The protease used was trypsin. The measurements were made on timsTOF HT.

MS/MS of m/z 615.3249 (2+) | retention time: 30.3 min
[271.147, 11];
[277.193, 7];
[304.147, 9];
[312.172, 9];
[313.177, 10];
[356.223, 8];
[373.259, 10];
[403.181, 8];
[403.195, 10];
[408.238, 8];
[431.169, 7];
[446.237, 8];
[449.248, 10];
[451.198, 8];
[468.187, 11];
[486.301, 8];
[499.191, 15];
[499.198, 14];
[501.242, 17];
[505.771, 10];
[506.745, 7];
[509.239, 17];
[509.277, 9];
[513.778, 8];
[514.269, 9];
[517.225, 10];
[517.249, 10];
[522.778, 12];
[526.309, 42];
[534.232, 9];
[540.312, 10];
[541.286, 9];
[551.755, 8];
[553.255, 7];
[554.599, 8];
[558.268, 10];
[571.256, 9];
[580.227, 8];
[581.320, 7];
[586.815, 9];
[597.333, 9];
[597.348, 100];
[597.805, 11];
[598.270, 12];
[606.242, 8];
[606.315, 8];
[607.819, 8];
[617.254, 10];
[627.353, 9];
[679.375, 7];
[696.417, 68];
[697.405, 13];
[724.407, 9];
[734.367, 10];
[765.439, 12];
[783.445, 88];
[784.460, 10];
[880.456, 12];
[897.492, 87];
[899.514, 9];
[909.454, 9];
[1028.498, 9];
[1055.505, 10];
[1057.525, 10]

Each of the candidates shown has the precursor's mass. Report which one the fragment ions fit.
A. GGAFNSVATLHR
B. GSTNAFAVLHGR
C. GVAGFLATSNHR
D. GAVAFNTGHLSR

A: GGAFNSVATLHR.

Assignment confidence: near certain
Identified fragments:
312.172,y2
408.238,y3-NH3
449.248,y8 2+
509.277,y4-NH3
513.778,y9-H2O 2+
514.269,y9-NH3 2+
522.778,y9 2+
526.309,y4
534.232,b6
586.815,y11 2+
597.348,y5
606.315,prec-H2O 2+
696.417,y6
765.439,y7-H2O
783.445,y7
880.456,y8-NH3
897.492,y8